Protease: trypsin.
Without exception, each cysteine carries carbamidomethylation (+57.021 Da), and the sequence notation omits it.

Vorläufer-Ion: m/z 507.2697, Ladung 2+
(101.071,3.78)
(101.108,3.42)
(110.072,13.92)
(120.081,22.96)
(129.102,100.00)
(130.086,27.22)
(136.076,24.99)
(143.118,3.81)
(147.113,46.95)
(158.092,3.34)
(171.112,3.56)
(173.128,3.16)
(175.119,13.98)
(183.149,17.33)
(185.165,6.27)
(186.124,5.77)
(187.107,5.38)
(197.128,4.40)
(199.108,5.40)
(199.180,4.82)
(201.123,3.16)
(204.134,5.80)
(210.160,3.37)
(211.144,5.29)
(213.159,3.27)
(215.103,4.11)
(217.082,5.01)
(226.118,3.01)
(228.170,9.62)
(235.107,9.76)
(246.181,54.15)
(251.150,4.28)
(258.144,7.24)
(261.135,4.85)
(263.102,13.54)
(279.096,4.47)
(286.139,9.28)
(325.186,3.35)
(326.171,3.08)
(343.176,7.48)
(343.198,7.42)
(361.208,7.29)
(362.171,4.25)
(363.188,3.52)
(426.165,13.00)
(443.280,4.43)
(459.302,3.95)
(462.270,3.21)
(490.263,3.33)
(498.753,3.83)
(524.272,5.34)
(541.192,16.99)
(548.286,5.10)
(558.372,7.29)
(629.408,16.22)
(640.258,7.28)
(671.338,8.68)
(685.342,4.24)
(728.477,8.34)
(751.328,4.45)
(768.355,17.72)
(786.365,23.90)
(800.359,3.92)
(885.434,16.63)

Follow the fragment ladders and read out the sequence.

Precursor m/z 507.2697 at 2+ works out to 1012.525 Da neutral mass.

The y ladder begins at 19.018 (water plus a proton) and is read from the C-terminus:
y1 147.113: +128.095 = K
y2 246.181: +99.068 = V
y3 361.208: +115.027 = D
y4 524.272: +163.064 = Y
y5 671.338: +147.066 = F
y6 786.365: +115.027 = D
y7 885.434: +99.069 = V
MH+ - last y ion: 128.10 = K

b ladder (N-terminus first), start = proton (1.007):
b2 228.170: +227.163 = a gap, perhaps K + V
b3 343.198: +115.028 = D
b4 490.263: +147.065 = F
b6 768.355: +278.092 = a gap, perhaps D + Y, or F + M, or M + M(+15.99)
From: last b ion; to: whole peptide (MH+ - H2O); difference: 227.17 = a gap, perhaps K + V

The matching sequence is KVDFYDVK, which has a calculated mass of 1012.523 Da.

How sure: 99%
Fragment assignments: y1-H2O 129.102; y2 246.181; y1 147.113; y1-NH3 130.086; imm Y 136.076; y6 786.365; imm F 120.081; b6 768.355; int DFYD 541.192; y7 885.434; int DF 263.102; int DFY 426.165; int DF-CO 235.107; b2 228.170; y5 671.338; b3 343.198; y3 361.208; int VD-CO 187.107; y4 524.272; b2-NH3 211.144; int YD 279.096; b6-NH3 751.328; int VDF 362.171; int VD 215.103; prec-NH3(2+) 498.753; a1 101.108; b2-H2O 210.160; b3-H2O 325.186; b4 490.263; a4 462.270; b3-NH3 326.171